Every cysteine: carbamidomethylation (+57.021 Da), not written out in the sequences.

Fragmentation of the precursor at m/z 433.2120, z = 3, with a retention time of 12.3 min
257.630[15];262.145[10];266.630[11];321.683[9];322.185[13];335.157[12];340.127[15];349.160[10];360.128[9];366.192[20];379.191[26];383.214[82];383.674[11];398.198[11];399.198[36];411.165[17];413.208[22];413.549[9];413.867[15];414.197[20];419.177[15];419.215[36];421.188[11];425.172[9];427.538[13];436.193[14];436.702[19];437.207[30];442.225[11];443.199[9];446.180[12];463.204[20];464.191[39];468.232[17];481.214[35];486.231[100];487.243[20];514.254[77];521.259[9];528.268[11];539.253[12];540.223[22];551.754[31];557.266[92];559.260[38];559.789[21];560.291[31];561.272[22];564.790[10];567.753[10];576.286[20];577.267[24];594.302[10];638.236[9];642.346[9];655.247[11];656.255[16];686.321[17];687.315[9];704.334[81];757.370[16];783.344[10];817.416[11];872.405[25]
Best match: QQHSIFASHDK
Estimated confidence: 0.99
Formula: C56H84N18O18
Residues the ladder does not order: H3-S4, H9-K11
Peaks accounted for: 340.127 is SHD internal, 366.192 is a3, 398.198 is b7-NH3++, 399.198 is y3, 427.538 is parent-NH3+++, 463.204 is b4-H2O, 464.191 is b4-NH3, 481.214 is b4, 486.231 is y4, 521.259 is y9++, 539.253 is y5-H2O, 557.266 is y5, 567.753 is b10-NH3++, 576.286 is b5-H2O, 577.267 is b5-NH3, 594.302 is b5, 686.321 is y6-H2O, 687.315 is y6-NH3, 704.334 is y6, 817.416 is y7

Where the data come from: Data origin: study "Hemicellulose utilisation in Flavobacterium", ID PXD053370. The sample derives from Flavobacterium sp. F52. Sample conditions: strain: DSM2064 (UW101); material: whole cells; medium: minimal A medium with glucose. The peptides come from proteins digested with trypsin. The instrument was Orbitrap Fusion.